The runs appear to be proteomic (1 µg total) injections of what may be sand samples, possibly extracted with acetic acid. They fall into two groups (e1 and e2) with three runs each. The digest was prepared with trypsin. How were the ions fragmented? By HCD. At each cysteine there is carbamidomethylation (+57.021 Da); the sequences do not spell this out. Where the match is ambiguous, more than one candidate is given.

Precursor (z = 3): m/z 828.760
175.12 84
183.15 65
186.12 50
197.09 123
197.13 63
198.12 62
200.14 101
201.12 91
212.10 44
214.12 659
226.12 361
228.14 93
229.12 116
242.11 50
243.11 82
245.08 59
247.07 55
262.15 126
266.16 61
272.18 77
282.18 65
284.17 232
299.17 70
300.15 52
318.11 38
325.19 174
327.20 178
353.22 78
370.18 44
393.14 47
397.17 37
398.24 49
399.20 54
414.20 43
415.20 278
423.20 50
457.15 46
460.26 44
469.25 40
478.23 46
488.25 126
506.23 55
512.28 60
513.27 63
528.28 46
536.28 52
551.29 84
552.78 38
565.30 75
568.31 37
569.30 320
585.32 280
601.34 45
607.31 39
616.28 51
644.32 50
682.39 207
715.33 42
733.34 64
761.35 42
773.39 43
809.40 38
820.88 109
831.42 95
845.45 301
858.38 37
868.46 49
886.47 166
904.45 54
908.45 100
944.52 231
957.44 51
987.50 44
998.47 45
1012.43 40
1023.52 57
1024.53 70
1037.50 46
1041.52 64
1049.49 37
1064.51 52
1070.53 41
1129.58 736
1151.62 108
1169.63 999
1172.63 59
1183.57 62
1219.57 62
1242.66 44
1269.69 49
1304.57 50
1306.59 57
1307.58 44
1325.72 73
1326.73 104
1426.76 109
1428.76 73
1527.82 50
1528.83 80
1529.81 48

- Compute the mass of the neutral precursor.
  By the relation M = (m/z − 1.00728) × 3, M is 2483.258 Da.

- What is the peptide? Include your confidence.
  VNLADMANQTTGVPQVYIGLDHK, probability 0.99

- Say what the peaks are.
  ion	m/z
a2	186.12
b2-NH3	197.09
VP internal	197.13
PQ-CO internal	198.12
NL-CO internal	200.14
LD-CO internal	201.12
b2	214.12
PQ internal	226.12
NL internal	228.14
LD internal	229.12
NQ internal	243.11
DM internal	247.07
y2-H2O	266.16
y2	284.17
NLA internal	299.17
LAD internal	300.15
ADM internal	318.11
VPQ internal	325.19
b3	327.20
b4	398.24
y3	399.20
NLAD internal	414.20
ANQT internal	415.20
PQVY internal	488.25
y4	512.28
b5	513.27
y9-NH3²⁺	528.28
y5-H2O	551.29
y5	569.30
y10²⁺	585.32
b6	644.32
y6	682.39
y7	845.45
y8	944.52
b9	957.44
y20-H2O²⁺	1070.53
y10-H2O	1151.62
y10	1169.63
y12	1325.72
y12 13C	1326.73
y13	1426.76
y14	1527.82
y14 13C	1528.83

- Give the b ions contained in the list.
  b2, b3, b4, b5, b6 and b9.

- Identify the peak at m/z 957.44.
  m/z 957.44 = b9; the first 9 residues (VNLADMANQ), charge 1+.

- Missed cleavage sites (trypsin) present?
  None.